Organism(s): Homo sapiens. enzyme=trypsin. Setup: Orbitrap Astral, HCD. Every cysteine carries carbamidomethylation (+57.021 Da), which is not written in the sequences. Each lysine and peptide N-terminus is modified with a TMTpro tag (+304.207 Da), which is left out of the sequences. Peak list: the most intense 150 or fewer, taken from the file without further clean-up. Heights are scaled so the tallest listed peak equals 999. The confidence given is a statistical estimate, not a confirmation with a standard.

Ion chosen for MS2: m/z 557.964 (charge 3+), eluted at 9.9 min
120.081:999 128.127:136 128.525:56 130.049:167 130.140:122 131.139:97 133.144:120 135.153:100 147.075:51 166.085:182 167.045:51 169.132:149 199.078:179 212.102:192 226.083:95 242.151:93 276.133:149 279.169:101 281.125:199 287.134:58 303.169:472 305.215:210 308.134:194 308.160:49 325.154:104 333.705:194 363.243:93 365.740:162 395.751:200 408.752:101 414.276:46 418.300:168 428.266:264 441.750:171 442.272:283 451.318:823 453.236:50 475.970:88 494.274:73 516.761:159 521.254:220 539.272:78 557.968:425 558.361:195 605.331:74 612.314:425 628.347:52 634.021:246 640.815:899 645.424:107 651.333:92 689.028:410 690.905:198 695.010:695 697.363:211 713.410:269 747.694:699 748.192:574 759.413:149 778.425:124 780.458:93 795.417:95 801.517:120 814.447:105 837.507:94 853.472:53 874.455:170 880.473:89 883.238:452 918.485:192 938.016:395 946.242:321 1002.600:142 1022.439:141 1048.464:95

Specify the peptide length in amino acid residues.
A total of 11 residues.

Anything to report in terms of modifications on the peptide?
None to report.

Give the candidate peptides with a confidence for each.
HYFQNTQGLIF - 99%

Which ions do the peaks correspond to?
y1 (166.085), y2 (279.169), b1 (442.272), b2 (605.331), b2++ (303.169), b4 (880.473), b7++ (612.314), b8++ (640.815), b9++ (697.363), b6-H2O++ (539.272), a1 (414.276), int TQG (287.134), imm(F) (120.081), whole tag (305.215), reporter (128.127), reporter (130.140), reporter (131.139), reporter (133.144), reporter (135.153)

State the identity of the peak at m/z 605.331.
mz=605.331; ion=b2; description=the first 2 residues (HY), charge 1+

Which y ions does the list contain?
y1 and y2.